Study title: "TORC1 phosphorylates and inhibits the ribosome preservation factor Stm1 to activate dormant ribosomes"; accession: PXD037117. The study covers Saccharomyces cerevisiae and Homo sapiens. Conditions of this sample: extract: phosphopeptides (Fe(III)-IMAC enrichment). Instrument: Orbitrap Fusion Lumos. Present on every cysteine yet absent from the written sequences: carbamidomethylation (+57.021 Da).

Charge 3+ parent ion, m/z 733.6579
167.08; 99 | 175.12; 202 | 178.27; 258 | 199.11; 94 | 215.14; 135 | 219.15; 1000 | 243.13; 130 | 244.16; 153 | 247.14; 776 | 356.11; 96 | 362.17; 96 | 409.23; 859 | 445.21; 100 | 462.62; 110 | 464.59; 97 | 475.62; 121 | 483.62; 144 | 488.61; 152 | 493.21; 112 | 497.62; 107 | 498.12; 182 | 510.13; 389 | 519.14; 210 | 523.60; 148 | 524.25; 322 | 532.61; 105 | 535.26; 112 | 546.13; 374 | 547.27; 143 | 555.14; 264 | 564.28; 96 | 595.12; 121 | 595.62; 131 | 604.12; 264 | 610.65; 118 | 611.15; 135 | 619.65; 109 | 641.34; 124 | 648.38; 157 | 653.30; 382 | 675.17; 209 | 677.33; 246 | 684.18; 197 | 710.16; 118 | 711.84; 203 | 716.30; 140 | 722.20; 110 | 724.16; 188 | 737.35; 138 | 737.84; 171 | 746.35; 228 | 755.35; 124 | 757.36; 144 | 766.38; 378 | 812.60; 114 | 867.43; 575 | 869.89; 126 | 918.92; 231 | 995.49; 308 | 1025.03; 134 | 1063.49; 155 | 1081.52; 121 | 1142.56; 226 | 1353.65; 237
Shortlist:
1. VFVDMSS(ph)PNFQTLEDPHR	95%
Theoretical neutral mass: 2197.9504 Da; Error: +0.7 ppm; Intensity explained: 47%; Bond coverage: 10 of 17; Precursor neutral mass: 2197.952 Da; Order not fixed by the main ion series: V1-F2, V3-S7, P8-N9, P16-H17
Assigned peaks:
175.12  y1
215.14  internal TL
219.15  a2
243.13  internal LE
247.14  b2
362.17  internal FVD
409.23  y3
493.21  internal FVDM
524.25  y4
653.30  y5
677.33  y11 2+
711.84  y12-H3PO4 2+
755.35  y13-H3PO4 2+
766.38  y6
867.43  y7
995.49  y8
1142.56  y9
1353.65  y11